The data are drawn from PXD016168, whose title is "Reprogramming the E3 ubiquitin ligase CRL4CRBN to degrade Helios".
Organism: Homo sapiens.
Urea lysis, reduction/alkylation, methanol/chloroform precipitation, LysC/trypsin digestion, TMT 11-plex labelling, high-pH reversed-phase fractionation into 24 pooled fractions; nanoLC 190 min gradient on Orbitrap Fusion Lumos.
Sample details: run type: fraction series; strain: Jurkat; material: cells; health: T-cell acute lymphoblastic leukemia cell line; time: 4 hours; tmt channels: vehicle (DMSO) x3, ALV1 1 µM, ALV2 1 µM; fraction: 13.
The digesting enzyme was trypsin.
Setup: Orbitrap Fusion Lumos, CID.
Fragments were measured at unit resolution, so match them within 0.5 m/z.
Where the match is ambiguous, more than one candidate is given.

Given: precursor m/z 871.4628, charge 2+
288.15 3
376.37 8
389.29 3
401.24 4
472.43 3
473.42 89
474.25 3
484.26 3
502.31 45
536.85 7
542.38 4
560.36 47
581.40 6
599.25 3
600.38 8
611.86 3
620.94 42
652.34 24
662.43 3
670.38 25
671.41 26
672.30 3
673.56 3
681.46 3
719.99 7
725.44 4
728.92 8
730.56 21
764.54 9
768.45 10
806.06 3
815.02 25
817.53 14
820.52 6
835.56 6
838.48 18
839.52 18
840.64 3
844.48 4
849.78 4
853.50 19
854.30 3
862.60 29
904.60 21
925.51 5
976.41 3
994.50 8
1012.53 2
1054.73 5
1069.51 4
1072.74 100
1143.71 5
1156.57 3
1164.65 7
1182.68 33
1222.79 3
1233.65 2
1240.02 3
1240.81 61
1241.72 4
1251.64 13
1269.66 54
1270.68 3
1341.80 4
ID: (+42.01)-ATADTPAPASSGLSPK(+229.16) [confident]
Mods: acetylation on the N-terminus and a TMT 6/10/11-plex tag on K16
Calculated monoisotopic mass: 1740.9097 Da
Error: +0.8 ppm
Matched intensity: 86%
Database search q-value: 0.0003
Protein match: Zinc finger C3H1 domain-containing protein (ZFC3H1, O60293)
Species: Homo sapiens
Stretches of unproven order: A3-D4, P8-A9
Annotation: 376.37 y1, 401.24 b4, 473.42 y2, 484.26 b5-H2O, 502.31 b5, 536.85 y9(2+), 542.38 y3-H2O, 560.36 y3, 581.40 b6-H2O, 599.25 b6, 620.94 y11(2+), 652.34 b7-H2O, 670.38 b7, 671.41 y12(2+), 673.56 y4, 730.56 y5, 764.54 y14(2+), 815.02 y15(2+), 817.53 y6, 820.52 b9-H2O, 838.48 b9, 862.60 p-H2O(2+), 904.60 y7, 925.51 b10, 994.50 b11-H2O, 1012.53 b11, 1054.73 y9-H2O, 1069.51 b12, 1072.74 y9, 1143.71 y10, 1164.65 b13-H2O, 1182.68 b13, 1222.79 y11-H2O, 1240.81 y11, 1251.64 b14-H2O, 1269.66 b14, 1270.68 b14 13C, 1341.80 y12